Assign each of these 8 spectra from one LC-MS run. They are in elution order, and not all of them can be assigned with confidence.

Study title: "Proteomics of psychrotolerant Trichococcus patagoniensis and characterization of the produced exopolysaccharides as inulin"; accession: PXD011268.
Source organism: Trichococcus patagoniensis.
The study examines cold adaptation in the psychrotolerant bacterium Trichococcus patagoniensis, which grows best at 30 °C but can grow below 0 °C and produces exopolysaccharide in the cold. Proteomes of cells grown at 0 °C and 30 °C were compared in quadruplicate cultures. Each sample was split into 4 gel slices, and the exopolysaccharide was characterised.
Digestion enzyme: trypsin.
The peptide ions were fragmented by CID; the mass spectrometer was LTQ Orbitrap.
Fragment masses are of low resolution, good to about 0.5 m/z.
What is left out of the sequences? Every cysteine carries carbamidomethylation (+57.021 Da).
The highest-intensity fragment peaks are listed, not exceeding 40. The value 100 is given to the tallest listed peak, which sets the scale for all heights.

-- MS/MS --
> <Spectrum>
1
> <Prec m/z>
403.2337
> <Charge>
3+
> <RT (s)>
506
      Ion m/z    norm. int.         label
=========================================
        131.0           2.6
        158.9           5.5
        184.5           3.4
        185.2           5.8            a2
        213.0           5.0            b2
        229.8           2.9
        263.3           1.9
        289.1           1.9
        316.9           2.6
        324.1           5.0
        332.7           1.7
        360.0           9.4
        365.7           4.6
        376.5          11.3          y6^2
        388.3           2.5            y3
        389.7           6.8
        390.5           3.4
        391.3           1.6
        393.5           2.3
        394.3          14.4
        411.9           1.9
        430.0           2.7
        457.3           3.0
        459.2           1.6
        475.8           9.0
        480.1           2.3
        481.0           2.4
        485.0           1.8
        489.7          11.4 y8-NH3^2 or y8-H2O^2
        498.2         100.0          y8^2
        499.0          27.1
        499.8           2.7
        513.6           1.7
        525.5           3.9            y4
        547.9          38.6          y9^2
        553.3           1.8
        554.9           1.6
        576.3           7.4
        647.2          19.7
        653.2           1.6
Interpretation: IVNEVKHVNR
ID confidence: 0.99
Other possibilities: -
Share of listed intensity explained: 53% | Backbone bonds with an ion: 5 of 9 | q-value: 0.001 | Species: Trichococcus patagoniensis

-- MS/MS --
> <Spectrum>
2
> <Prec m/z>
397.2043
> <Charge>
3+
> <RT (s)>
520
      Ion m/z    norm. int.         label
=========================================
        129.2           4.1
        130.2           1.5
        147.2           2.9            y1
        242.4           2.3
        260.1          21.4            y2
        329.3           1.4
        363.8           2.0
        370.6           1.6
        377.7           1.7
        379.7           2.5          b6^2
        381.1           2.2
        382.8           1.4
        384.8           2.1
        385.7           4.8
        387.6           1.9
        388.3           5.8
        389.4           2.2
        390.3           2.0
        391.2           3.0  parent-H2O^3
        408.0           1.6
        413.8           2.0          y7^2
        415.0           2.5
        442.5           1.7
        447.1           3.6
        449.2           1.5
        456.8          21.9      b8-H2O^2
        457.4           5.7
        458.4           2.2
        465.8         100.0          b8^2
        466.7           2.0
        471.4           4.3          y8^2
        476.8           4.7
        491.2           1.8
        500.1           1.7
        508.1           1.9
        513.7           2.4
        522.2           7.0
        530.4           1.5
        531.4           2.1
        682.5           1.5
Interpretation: FTDRHTGDIK
ID confidence: 0.90
Other possibilities: -
Share of listed intensity explained: 66% | Backbone bonds with an ion: 5 of 9 | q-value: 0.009 | Species: Trichococcus patagoniensis

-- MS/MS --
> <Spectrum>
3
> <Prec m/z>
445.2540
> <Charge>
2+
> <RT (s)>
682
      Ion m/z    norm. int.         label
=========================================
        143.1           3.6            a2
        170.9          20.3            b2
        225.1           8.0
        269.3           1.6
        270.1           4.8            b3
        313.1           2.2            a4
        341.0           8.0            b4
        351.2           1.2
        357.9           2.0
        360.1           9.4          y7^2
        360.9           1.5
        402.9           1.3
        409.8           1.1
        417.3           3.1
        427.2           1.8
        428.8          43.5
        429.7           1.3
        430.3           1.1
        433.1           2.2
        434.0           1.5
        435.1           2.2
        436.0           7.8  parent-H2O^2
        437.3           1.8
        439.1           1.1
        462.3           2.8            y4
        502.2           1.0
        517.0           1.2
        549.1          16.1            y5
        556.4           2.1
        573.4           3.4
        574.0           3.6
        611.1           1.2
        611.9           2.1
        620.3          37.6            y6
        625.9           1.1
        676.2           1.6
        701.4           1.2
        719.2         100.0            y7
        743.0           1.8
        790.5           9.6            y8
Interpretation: VAVASSVEK
ID confidence: 0.99
Other possibilities: -
Share of listed intensity explained: 70% | Backbone bonds with an ion: 5 of 8 | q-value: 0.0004 | Species: Trichococcus patagoniensis

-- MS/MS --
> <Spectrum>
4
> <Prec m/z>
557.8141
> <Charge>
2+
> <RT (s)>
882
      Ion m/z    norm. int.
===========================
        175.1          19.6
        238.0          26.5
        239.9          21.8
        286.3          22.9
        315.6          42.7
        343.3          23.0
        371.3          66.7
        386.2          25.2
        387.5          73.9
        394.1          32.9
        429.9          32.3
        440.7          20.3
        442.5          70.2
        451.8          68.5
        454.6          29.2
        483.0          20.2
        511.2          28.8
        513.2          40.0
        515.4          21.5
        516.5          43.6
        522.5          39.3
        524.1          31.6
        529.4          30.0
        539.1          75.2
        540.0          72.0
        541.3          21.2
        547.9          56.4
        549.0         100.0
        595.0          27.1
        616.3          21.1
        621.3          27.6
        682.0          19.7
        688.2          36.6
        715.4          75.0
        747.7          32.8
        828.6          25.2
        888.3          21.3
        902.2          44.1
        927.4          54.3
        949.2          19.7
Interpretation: no peptide assigned

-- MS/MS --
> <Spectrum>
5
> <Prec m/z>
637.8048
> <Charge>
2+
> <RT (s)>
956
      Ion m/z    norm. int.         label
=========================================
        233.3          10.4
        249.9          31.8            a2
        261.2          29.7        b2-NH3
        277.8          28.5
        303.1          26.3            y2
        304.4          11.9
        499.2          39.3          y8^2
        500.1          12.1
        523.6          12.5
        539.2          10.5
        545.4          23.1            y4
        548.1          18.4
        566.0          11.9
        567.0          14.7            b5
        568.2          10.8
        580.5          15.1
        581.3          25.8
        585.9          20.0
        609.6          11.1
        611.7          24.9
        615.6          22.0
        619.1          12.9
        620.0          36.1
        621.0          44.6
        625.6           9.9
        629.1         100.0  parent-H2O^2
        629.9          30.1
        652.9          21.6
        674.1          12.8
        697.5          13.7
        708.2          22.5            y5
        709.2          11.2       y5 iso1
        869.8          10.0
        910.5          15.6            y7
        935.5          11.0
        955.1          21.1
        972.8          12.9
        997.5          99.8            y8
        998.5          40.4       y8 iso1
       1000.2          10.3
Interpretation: NYSSDYIEKR
ID confidence: 0.99
Other possibilities: -
Share of listed intensity explained: 48% | Backbone bonds with an ion: 5 of 9 | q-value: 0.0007 | Species: Trichococcus patagoniensis

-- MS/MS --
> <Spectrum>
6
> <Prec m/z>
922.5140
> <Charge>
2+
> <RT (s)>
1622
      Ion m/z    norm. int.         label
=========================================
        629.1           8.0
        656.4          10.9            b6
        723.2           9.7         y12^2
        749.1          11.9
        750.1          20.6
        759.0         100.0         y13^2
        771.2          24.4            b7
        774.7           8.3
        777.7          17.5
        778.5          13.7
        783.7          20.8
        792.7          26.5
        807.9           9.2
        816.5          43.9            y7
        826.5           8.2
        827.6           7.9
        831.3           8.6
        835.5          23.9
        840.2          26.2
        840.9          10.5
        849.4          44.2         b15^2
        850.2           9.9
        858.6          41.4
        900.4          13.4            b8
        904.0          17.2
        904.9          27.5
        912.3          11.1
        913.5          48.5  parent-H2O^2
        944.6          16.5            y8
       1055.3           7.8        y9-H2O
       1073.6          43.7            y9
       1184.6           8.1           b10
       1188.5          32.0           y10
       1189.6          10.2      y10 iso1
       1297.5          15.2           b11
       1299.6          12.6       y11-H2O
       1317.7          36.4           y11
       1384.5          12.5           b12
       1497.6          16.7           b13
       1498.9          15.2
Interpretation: VLDAKEDEQRLSLSIK
ID confidence: 0.99
Other possibilities: -
Share of listed intensity explained: 60% | Backbone bonds with an ion: 12 of 15 | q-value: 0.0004 | Species: Trichococcus patagoniensis

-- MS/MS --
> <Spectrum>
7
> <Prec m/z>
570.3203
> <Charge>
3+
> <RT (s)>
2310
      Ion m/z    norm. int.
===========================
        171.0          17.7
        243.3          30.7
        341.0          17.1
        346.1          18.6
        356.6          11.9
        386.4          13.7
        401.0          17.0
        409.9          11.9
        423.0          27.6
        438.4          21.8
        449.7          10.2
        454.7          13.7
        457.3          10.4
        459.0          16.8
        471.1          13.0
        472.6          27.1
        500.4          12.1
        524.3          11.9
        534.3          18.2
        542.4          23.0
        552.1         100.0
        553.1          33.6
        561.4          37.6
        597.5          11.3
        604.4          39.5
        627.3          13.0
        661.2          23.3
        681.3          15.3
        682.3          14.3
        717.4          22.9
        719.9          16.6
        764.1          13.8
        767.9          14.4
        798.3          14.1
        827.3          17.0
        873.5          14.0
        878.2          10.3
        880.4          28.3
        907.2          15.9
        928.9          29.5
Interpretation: no confident match

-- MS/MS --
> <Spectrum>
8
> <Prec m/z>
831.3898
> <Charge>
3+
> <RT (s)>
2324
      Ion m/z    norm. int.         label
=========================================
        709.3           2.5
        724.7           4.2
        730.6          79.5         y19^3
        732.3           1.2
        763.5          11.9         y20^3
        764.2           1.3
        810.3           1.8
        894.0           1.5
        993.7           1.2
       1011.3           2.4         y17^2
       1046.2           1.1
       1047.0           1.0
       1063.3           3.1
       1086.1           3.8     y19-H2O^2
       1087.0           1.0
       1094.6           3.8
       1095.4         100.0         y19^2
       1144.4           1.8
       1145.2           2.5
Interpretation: GFVPASM(ox)VEDHFVEDFSSYKGK
ID confidence: 0.90
Other possibilities: -
Share of listed intensity explained: 88% | Backbone bonds with an ion: 3 of 21 | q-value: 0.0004 | Species: Trichococcus patagoniensis